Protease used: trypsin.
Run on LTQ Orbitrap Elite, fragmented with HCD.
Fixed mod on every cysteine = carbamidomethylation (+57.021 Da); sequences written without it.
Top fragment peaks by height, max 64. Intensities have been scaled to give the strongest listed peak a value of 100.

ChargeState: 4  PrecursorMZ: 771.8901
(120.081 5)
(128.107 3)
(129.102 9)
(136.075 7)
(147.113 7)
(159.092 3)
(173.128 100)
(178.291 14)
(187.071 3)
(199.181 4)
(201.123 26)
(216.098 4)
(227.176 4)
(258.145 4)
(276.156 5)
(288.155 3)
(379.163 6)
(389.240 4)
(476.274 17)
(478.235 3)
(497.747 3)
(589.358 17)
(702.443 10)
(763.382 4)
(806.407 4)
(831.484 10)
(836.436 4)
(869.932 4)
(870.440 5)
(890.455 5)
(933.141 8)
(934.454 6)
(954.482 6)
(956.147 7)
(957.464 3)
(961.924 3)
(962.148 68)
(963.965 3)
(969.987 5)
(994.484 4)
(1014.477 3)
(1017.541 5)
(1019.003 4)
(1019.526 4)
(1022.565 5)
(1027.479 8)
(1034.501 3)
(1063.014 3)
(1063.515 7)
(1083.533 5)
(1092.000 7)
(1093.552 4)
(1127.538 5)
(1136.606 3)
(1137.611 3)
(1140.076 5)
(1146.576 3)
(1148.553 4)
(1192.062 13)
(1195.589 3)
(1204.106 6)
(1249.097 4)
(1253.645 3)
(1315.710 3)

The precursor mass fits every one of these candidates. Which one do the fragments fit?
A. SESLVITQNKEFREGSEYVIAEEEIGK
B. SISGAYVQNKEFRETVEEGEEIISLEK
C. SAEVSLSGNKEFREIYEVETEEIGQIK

Choice B, SISGAYVQNKEFRETVEEGEEIISLEK. Matches among the b and y ions: 2 for A, 25 for B and 2 for C.

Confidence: confident
Fragment ions: 120.08 = immonium F; 129.10 = y1-H2O; 136.08 = immonium Y; 147.11 = y1; 173.13 = a2; 187.07 = internal EG; 199.18 = internal II-CO; 201.12 = b2; 216.10 = internal SGA; 227.18 = internal II; 258.15 = y2-H2O; 276.16 = y2; 288.16 = b3; 379.16 = internal SGAY; 389.24 = y3; 476.27 = y4; 589.36 = y5; 702.44 = y6; 806.41 = b8; 831.48 = y7; 870.44 = b23+++; 890.46 = y22+++; 933.14 = y24+++; 954.48 = y16++; 962.15 = y25+++; 969.99 = b17++; 1017.54 = y9; 1019.00 = y17++; 1034.50 = b18++; 1063.01 = b19++; 1063.52 = b19++ iso1; 1127.54 = b20++; 1140.08 = y19++; 1192.06 = b21++; 1195.59 = y20-NH3++; 1204.11 = y20++; 1253.65 = y21++